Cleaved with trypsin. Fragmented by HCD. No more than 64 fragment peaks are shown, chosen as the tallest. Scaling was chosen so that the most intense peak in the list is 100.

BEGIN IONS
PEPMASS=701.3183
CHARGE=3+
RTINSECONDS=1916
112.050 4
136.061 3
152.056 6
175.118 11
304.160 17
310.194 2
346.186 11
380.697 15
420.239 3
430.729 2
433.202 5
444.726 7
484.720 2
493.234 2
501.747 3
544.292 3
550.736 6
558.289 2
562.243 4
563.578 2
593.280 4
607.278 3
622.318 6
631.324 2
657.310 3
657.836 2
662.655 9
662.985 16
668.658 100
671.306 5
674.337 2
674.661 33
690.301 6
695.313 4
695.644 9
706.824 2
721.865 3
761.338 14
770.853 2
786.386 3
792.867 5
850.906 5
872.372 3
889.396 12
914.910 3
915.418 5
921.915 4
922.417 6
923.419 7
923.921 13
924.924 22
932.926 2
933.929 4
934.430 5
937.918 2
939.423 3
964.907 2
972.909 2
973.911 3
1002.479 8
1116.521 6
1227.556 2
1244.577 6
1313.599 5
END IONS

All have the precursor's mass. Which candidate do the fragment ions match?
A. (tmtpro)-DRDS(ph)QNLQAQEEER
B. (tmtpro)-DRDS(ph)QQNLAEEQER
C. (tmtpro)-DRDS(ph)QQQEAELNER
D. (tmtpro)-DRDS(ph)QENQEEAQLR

A fits best.

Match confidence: almost certain, 99%
Annotated peaks: 175.118 [y_1]; 304.160 [y_2]; 346.186 [b_3^2]; 380.697 [b_4-H3PO4^2]; 420.239 [b_1]; 433.202 [y_3]; 444.726 [b_5-H3PO4^2]; 493.234 [y_8-NH3^2]; 501.747 [y_8^2]; 550.736 [b_6^2]; 558.289 [b_7-H3PO4^2]; 562.243 [y_4]; 607.278 [b_7^2]; 622.318 [b_8-H3PO4^2]; 657.310 [y_11-H3PO4^2]; 657.836 [b_9-H3PO4^2]; 668.658 [p-H3PO4^3]; 671.306 [b_8^2]; 674.337 [b_3-NH3]; 690.301 [y_5]; 695.313 [p-H2O^3]; 695.644 [p-NH3^3]; 706.824 [b_9^2]; 721.865 [b_10-H3PO4^2]; 761.338 [y_6]; 770.853 [b_10^2]; 786.386 [b_11-H3PO4^2]; 792.867 [y_13-H3PO4^2]; 850.906 [b_12-H3PO4^2]; 872.372 [y_7-NH3]; 889.396 [y_7]; 1002.479 [y_8]; 1116.521 [y_9]; 1227.556 [y_10-NH3]; 1244.577 [y_10]; 1313.599 [y_11-H3PO4]